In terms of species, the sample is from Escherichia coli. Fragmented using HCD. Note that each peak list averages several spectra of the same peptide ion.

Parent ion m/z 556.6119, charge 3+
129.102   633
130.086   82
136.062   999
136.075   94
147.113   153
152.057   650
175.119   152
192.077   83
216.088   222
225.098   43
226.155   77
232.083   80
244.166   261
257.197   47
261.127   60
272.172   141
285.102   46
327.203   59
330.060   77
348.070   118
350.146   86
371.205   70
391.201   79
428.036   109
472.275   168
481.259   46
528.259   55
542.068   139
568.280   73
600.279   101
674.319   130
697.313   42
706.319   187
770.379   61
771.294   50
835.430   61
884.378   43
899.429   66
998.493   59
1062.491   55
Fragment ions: {"147.113": "y1 +K", "244.166": "y2 +P", "391.201": "y3 +M(ox)", "528.259": "y4 +H", "770.379": "y6 +EI", "899.429": "y7 +E", "1062.491": "y8 +Y", "600.279": "y9++ +H", "706.319": "y11++ +PD", "257.197": "b2 +KK", "129.102": "b2++", "130.086": "y1-NH3", "226.155": "y2-H2O", "327.203": "y3-CH4SO", "835.430": "y7-CH4SO", "998.493": "y8-CH4SO", "568.280": "y9-CH4SO++", "674.319": "y11-CH4SO++", "697.313": "y11-H2O++", "350.146": "internal PDH", "771.294": "internal PDHYEE", "136.075": "imm Y"}
Proposed peptides:
1) KKPDHYEEIHM(ox)PK - 99%
Mods: oxidation on M11
Calculated monoisotopic mass: 1666.8137 Da
Intensity explained: 44%
Backbone bonds with an ion: 9 of 12
From protein: Cytochrome bo(3) ubiquinol oxidase subunit 1 (cyoB, P0ABI8)
Position in protein: 575-587
Taxon: Escherichia coli
Order taken from the database: P3-D4, E8-I9